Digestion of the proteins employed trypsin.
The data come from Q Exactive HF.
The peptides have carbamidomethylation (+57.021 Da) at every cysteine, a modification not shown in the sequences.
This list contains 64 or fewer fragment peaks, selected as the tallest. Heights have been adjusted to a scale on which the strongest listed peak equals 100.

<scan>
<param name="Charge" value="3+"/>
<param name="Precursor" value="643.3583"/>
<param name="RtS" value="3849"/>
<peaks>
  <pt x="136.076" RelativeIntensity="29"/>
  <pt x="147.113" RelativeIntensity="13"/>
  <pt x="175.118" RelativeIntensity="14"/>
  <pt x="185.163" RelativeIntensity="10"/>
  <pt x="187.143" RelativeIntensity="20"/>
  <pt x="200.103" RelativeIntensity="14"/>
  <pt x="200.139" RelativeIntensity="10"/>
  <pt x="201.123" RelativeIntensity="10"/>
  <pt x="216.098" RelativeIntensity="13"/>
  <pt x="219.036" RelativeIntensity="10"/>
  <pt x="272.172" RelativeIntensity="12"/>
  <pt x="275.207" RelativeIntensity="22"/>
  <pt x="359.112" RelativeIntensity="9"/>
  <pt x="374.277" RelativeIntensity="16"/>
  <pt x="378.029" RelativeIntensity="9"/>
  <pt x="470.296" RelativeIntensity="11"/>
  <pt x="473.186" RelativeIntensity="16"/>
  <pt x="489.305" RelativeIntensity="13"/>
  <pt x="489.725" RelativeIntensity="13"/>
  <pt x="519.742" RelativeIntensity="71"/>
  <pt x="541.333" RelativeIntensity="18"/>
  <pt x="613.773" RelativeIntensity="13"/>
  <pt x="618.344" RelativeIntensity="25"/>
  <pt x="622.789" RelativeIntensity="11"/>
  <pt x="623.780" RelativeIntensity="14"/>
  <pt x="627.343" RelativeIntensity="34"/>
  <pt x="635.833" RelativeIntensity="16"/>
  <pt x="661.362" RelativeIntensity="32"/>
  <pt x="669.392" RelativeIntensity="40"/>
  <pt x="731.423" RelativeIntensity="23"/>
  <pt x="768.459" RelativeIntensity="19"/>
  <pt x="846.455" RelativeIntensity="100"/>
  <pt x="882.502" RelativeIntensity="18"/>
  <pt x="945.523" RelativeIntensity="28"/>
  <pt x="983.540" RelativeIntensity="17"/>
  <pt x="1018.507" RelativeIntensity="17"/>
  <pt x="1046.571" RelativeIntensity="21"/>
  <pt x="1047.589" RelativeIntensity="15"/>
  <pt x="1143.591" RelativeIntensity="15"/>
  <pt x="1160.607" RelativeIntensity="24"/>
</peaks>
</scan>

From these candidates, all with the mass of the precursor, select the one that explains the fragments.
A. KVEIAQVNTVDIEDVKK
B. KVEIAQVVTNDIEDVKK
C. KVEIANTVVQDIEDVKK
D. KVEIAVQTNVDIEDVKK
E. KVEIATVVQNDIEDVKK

The answer is A, KVEIAQVNTVDIEDVKK. b and y ions with a match: 15 for A, 12 for B, 9 for C, 13 for D and 9 for E.

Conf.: 0.90
Peak identities:
846.455: y7
669.392: b6
945.523: y8
618.344: y5
1160.607: y10
731.423: y6
275.207: y2
1046.571: y9
768.459: b7
541.333: b5
882.502: b8
374.277: y3
473.186: int. DIED
1143.591: y10-NH3
200.103: int. AQ
216.098: int. NT
147.113: y1
489.305: y4
470.296: b4
201.123: int. TV